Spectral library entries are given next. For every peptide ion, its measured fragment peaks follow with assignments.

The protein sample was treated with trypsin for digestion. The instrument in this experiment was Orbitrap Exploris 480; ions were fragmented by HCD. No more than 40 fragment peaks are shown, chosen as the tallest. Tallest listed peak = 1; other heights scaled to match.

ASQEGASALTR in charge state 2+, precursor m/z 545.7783
#1 101.07 <0.393> "imm. Q"
#2 129.10 <0.134>
#3 131.08 <0.093> "a2"
#4 141.07 <0.070> "b2-H2O"
#5 159.08 <0.104> "b2"
#6 175.12 <0.114> "y1"
#7 186.09 <0.065>
#8 199.18 <0.640>
#9 216.10 <0.100> "int GAS"
#10 227.18 <0.176>
#11 239.12 <0.098>
#12 257.16 <0.096>
#13 258.11 <0.079> "int EGA"
#14 269.13 <0.083> "b3-H2O"
#15 275.17 <0.080>
#16 276.17 <0.069> "y2"
#17 389.25 <0.090> "y3"
#18 457.74 <0.311> "y9-H2O^2"
#19 460.29 <0.123> "y4"
#20 461.24 <0.066>
#21 511.61 <0.066>
#22 511.94 <0.064>
#23 562.29 <0.083>
#24 563.29 <0.088>
#25 618.36 <0.145> "y6"
#26 624.36 <0.104>
#27 675.38 <0.841> "y7"
#28 677.34 <0.105>
#29 707.36 <0.136>
#30 747.37 <0.094>
#31 748.37 <0.225>
#32 804.43 <0.691> "y8"
#33 806.43 <0.247>
#34 845.39 <0.083>
#35 846.38 <0.074>
#36 862.39 <0.298>
#37 863.40 <1.000>
#38 915.46 <0.127> "y9-NH3"
#39 932.48 <0.108> "y9"
#40 976.48 <0.385>
Posterior probability: 0.90

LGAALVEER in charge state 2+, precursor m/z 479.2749
#1 108.85 <0.171>
#2 110.07 <0.549>
#3 120.08 <0.395>
#4 125.13 <0.133>
#5 129.10 <0.808>
#6 136.87 <0.150>
#7 143.08 <0.170>
#8 143.12 <0.305> "a2"
#9 147.11 <0.392>
#10 155.02 <0.136>
#11 157.14 <0.384>
#12 167.02 <0.416>
#13 169.14 <0.161>
#14 171.11 <0.386> "b2"
#15 175.12 <0.428> "y1"
#16 197.27 <0.142>
#17 199.18 <0.235>
#18 200.14 <0.247>
#19 207.40 <0.140>
#20 242.15 <0.289> "b3"
#21 329.21 <0.142>
#22 345.60 <0.146>
#23 471.27 <0.212>
#24 532.27 <0.530> "y4"
#25 537.13 <0.164>
#26 552.25 <0.161>
#27 601.31 <0.208>
#28 626.84 <0.280>
#29 645.36 <0.562> "y5"
#30 716.40 <0.375> "y6"
#31 731.39 <0.645>
#32 787.43 <0.490> "y7"
#33 790.39 <0.269>
#34 791.40 <0.344>
#35 798.39 <0.182>
#36 844.46 <1.000> "y8"
Posterior probability: 0.99

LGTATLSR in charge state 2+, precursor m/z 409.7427
#1 110.07 <0.191>
#2 115.09 <0.068>
#3 120.08 <0.140>
#4 129.10 <0.146>
#5 136.08 <0.180>
#6 143.12 <0.072> "a2"
#7 157.13 <0.505>
#8 166.06 <0.143>
#9 171.11 <0.142> "b2"
#10 175.12 <0.240> "y1"
#11 185.13 <0.173>
#12 207.13 <0.121>
#13 235.12 <0.723>
#14 239.12 <0.080>
#15 249.10 <0.079>
#16 262.15 <0.060> "y2"
#17 267.11 <0.238>
#18 315.68 <0.113> "y6-H2O^2"
#19 344.19 <0.271> "y7-H2O^2"
#20 364.16 <0.225>
#21 375.24 <0.094> "y3"
#22 395.21 <0.125>
#23 400.74 <0.110> "precursor-H2O^2"
#24 454.72 <0.081>
#25 461.22 <0.099>
#26 465.21 <0.061>
#27 472.74 <0.237>
#28 476.28 <0.379> "y4"
#29 477.73 <0.062>
#30 482.24 <0.557>
#31 521.26 <0.128>
#32 547.32 <0.278> "y5"
#33 548.30 <0.069>
#34 581.31 <0.081>
#35 648.37 <0.245> "y6"
#36 678.36 <1.000>
#37 687.38 <0.190> "y7-H2O"
#38 705.39 <0.479> "y7"
#39 789.39 <0.063>
#40 807.41 <0.375>
Posterior probability: 0.99

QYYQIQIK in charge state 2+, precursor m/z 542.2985
#1 101.07 <0.222> "a1"
#2 120.08 <0.124>
#3 129.10 <0.164> "y1-H2O"
#4 130.09 <0.147> "y1-NH3"
#5 136.08 <1.000> "imm. Y"
#6 147.11 <0.279> "y1"
#7 181.10 <0.072>
#8 191.12 <0.052>
#9 219.11 <0.063>
#10 242.15 <0.118> "int QI"
#11 246.13 <0.168>
#12 247.11 <0.419>
#13 260.20 <0.197> "y2"
#14 264.14 <0.267> "a2"
#15 274.12 <0.120> "b2-H2O"
#16 292.13 <0.276> "b2"
#17 353.18 <0.061>
#18 370.25 <0.122>
#19 371.23 <0.137> "y3-NH3"
#20 388.26 <0.155>
#21 405.22 <0.055> "int YQI"
#22 438.17 <0.090> "b3-NH3"
#23 449.77 <0.110>
#24 455.19 <0.104> "b3"
#25 501.34 <0.432> "y4"
#26 533.29 <0.717> "precursor-H2O^2"
#27 565.24 <0.199> "b4-H2O"
#28 566.23 <0.110> "b4-NH3"
#29 611.39 <0.059>
#30 612.38 <0.261> "y5-NH3"
#31 629.40 <0.283> "y5"
#32 678.33 <0.152> "b5-H2O"
#33 679.32 <0.079> "b5-NH3"
#34 688.40 <0.089>
#35 775.44 <0.051> "y6-NH3"
#36 792.47 <0.493> "y6"
#37 806.39 <0.260> "b6-H2O"
#38 864.50 <0.059>
#39 898.54 <0.130>
#40 955.53 <0.079> "y7"
Posterior probability: 0.99

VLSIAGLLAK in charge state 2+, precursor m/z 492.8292
#1 129.10 <0.018> "y1-H2O"
#2 147.11 <0.032> "y1"
#3 155.12 <0.018>
#4 173.13 <0.071>
#5 185.17 <0.733> "a2"
#6 201.12 <0.046> "y2-NH3"
#7 213.16 <0.289> "b2"
#8 218.15 <0.064> "y2"
#9 242.15 <0.029> "int IAG"
#10 282.18 <0.072> "b3-H2O"
#11 284.20 <0.017> "int GLL"
#12 296.20 <0.018>
#13 300.19 <0.066> "b3"
#14 311.17 <0.026>
#15 327.24 <0.024>
#16 329.18 <0.049> "int SIAG"
#17 331.24 <0.095> "y3"
#18 343.24 <0.016> "y7^2"
#19 355.24 <0.048> "int IAGL"
#20 414.27 <0.036>
#21 424.26 <0.075>
#22 426.28 <0.030>
#23 434.29 <0.024> "y9-H2O^2"
#24 442.27 <0.067>
#25 444.32 <0.023> "y4"
#26 495.30 <0.019>
#27 501.34 <0.135> "y5"
#28 513.31 <0.020>
#29 527.36 <0.028>
#30 537.34 <0.068>
#31 555.35 <0.041> "y6-NH3"
#32 572.38 <0.342> "y6"
#33 608.38 <0.025>
#34 626.39 <0.016>
#35 685.46 <0.137> "y7"
#36 754.49 <0.020> "y8-H2O"
#37 772.50 <1.000> "y8"
#38 782.48 <0.042>
#39 867.57 <0.020> "y9-H2O"
#40 885.58 <0.117> "y9"
Posterior probability: 0.99